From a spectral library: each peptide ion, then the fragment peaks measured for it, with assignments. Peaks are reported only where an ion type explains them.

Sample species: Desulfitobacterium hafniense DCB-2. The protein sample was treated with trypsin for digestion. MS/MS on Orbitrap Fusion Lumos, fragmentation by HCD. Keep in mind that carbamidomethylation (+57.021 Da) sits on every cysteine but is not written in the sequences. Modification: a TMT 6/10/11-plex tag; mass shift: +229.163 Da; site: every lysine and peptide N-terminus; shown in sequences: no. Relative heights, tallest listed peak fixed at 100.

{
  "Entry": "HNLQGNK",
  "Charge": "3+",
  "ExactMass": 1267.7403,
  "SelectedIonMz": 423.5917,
  "Mz": [101.0720, 110.0724, 184.1201, 230.1726, 241.1423, 297.6851, 339.2380, 353.2015, 367.2333, 376.2801, 453.2823, 473.2976, 481.2776, 490.3244, 529.3354, 530.3198, 547.3464, 566.3678, 594.3627, 657.3943, 658.3795, 675.4062],
  "y": [8.9, 2.1, 15.4, 83.1, 53.0, 11.1, 17.2, 2.0, 90.3, 28.5, 17.5, 6.3, 100.0, 17.5, 1.9, 3.9, 67.0, 14.3, 19.5, 3.2, 30.0, 13.5],
  "annotation": ["imm(Q)", "imm(H)", "b(1)++", "whole tag", "b(2)++", "b(3)++", "a(1)", "b(4)-NH3++", "b(1)", "y(1)", "a(2)", "y(2)-NH3", "b(2)", "y(2)", "y(3)-H2O", "y(3)-NH3", "y(3)", "a(3)", "b(3)", "y(4)-H2O", "y(4)-NH3", "y(4)"]
}
Probability correct: 0.99

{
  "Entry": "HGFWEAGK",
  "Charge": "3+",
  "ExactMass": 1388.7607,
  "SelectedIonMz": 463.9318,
  "Mz": [102.0560, 110.0724, 120.0820, 159.0933, 184.1201, 212.6311, 217.1545, 230.1725, 286.1662, 288.1371, 316.1324, 339.2378, 367.2331, 370.2015, 376.2798, 379.2068, 396.2599, 424.2550, 433.3019, 443.7287, 504.3396, 543.3297, 571.3249, 615.3727, 633.3832, 819.4635, 858.4535, 886.4490],
  "y": [5.4, 3.3, 19.1, 100.0, 8.3, 4.5, 1.8, 34.6, 2.8, 1.8, 2.4, 7.8, 20.7, 2.2, 17.8, 6.3, 2.3, 55.3, 75.7, 9.9, 77.4, 46.5, 78.1, 15.1, 30.9, 2.2, 1.5, 2.7],
  "annotation": ["imm(E)", "imm(H)", "imm(F)", "imm(W)", "b(1)++", "b(2)++", "y(2)++", "whole tag", "b(3)++", "int(WE-CO)", "int(WE)", "a(1)", "b(1)", "b(4)-H2O++", "y(1)", "b(4)++", "a(2)", "b(2)", "y(2)", "b(5)++", "y(3)", "a(3)", "b(3)", "y(4)-H2O", "y(4)", "y(5)", "a(5)", "b(5)"]
}
Probability correct: 0.99

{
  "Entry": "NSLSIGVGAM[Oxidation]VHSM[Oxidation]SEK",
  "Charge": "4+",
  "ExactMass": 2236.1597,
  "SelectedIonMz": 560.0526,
  "Mz": [110.0725, 157.0989, 214.1209, 225.1006, 230.1727, 237.1372, 276.1043, 344.2172, 375.1739, 376.2802, 403.2551, 413.2396, 431.2504, 450.2481, 473.2423, 482.2477, 505.3244, 516.3405, 526.3249, 531.7823, 544.3357, 573.3015, 592.3574, 603.3734, 605.2995, 608.8201, 613.3577, 631.3685, 637.3313, 640.8196, 669.3307, 675.3953, 715.3770, 716.4587, 726.4431, 739.3940, 744.4545, 747.3765, 762.4279, 801.4758, 826.4269, 899.4882, 963.4870, 998.5577],
  "y": [13.7, 4.4, 3.6, 5.3, 14.0, 5.6, 10.1, 11.8, 3.6, 15.2, 10.4, 4.3, 47.4, 13.1, 5.4, 16.4, 9.3, 12.0, 4.3, 4.8, 40.6, 5.8, 19.6, 12.5, 3.1, 4.9, 54.4, 100.0, 31.3, 3.2, 20.1, 20.9, 15.0, 6.2, 5.2, 6.5, 9.6, 6.2, 47.7, 47.3, 19.9, 24.0, 10.8, 4.7],
  "annotation": ["imm(H)", "int(GV)", "int(GVG)", "int(HS)", "whole tag", "int(VH)", "int(GAM[Oxidation])", "b(1)", "int(VGAM[Oxidation])", "y(1)", "a(2)", "b(2)-H2O", "b(2)", "y(6)-CH4SO++", "y(6)-H2O++", "y(6)++", "y(2)", "a(3)", "b(3)-H2O", "y(7)++", "b(3)", "y(8)-CH4SO++", "y(3)", "a(4)", "y(8)++", "y(9)-CH4SO++", "b(4)-H2O", "b(4)", "y(10)-CH4SO++", "y(9)++", "y(10)++", "y(4)-CH4SO", "y(12)-CH4SO++", "a(5)", "b(5)-H2O", "y(4)", "b(5)", "y(12)++", "y(5)-CH4SO", "b(6)", "y(5)", "y(6)-CH4SO", "y(6)", "y(7)-CH4SO"]
}
Probability correct: 0.99

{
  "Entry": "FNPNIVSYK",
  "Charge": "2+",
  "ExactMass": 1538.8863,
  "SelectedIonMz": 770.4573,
  "Mz": [120.0819, 136.0768, 184.1096, 212.1048, 230.1721, 325.1898, 326.1487, 349.2471, 376.2795, 377.2423, 439.2332, 463.2917, 491.2863, 539.3444, 588.3411, 626.3769, 674.3914, 702.3835, 725.4463, 761.9427, 787.4732, 815.4681, 838.5310, 914.5370, 935.5439, 952.5742, 983.5574, 1001.5714, 1049.6281, 1146.6422, 1163.6700],
  "y": [4.0, 2.8, 2.4, 26.8, 100.0, 12.2, 3.4, 25.5, 21.2, 31.9, 2.7, 18.0, 43.8, 17.9, 2.7, 39.2, 3.7, 27.7, 22.0, 4.6, 14.5, 16.4, 7.8, 12.7, 2.9, 3.8, 2.7, 8.0, 20.9, 3.4, 6.2],
  "annotation": ["imm(F)", "imm(Y)", "int(NP-CO)", "int(NP)", "whole tag", "int(PNI)", "int(NPN)", "a(1)", "y(1)", "b(1)", "int(NPNI)", "a(2)", "b(2)", "y(2)", "b(3)", "y(3)", "a(4)", "b(4)", "y(4)", "parent-NH3++", "a(5)", "b(5)", "y(5)", "b(6)", "y(6)-NH3", "y(6)", "b(7)-H2O", "b(7)", "y(7)", "y(8)-NH3", "y(8)"]
}
Probability correct: 0.99